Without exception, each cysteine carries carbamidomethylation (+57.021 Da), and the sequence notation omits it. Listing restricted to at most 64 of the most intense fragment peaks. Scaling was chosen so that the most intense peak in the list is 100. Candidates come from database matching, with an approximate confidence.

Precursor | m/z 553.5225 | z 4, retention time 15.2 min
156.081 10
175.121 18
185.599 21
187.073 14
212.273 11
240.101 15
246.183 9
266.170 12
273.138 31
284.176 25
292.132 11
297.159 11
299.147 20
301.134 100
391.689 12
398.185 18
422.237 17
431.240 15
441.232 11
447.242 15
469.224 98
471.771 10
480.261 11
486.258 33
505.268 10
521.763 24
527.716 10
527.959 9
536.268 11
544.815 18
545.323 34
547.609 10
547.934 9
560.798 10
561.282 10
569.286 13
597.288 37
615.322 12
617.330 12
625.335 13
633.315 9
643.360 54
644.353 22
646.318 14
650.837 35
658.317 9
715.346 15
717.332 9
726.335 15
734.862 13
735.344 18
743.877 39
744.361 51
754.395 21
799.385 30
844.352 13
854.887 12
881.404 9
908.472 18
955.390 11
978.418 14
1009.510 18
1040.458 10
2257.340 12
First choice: HYPAQQGEYQTHQPVYHK (prob. 99%)
Mods: none
Elemental formula: C100H139N29O29
Explained intensity: 54%
Backbone bonds with an ion: 13 of 17
Precursor neutral mass: 2210.061 Da
What each peak is: int. GE 187.073, a2 273.138, y2 284.176, int. YQ 292.132, int. PAQ 297.159, b5^2+ 299.147, b2 301.134, b7^2+ 391.689, b3 398.185, a4 441.232, y3 447.242, b4 469.224, y8^2+ 505.268, y9^2+ 569.286, b5 597.288, y5 643.360, y10^2+ 650.837, y11^2+ 715.346, y12-H2O^2+ 734.862, y12-NH3^2+ 735.344, y12^2+ 743.877, y6-NH3 754.395, y13-NH3^2+ 799.385, y7 908.472, y8 1009.510

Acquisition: In terms of species, the sample is from Homo sapiens. Conditions of this sample: strain: HK-2; material: cells. Proteins were digested with trypsin. The fragmentation method was HCD, and the measurements were made on Q Exactive.